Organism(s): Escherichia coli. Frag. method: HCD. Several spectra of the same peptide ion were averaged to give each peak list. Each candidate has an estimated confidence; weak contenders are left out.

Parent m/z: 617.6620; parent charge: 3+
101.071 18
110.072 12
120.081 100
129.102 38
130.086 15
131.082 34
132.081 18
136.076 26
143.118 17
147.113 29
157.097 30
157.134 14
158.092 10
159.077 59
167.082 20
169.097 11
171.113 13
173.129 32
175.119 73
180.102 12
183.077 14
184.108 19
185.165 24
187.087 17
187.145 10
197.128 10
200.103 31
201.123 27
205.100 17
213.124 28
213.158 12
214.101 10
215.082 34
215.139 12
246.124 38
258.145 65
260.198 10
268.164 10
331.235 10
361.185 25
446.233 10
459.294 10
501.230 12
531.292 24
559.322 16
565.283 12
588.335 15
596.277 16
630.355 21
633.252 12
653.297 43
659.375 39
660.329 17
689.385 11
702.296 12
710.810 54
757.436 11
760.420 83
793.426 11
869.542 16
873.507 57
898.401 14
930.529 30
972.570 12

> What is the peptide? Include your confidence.
1. KCKDVM(ox)SAVLTAEQALK (0.99)

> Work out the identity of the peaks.
101.071 is immonium Q, 129.102 is y1-H2O, 130.086 is y1-NH3, 147.113 is y1, 214.101 is b2-H2O, 215.082 is b2-NH3, 258.145 is int(SAV), 260.198 is y2, 331.235 is y3, 459.294 is y4, 588.335 is y5, 659.375 is y6, 760.420 is y7, 873.507 is y8, 972.570 is y9

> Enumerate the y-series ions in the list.
y1, y2, y3, y4, y5, y6, y7, y8 and y9.

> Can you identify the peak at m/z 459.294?
m/z 459.294 is labelled y4, which refers to the last 4 residues (QALK), charge 1+.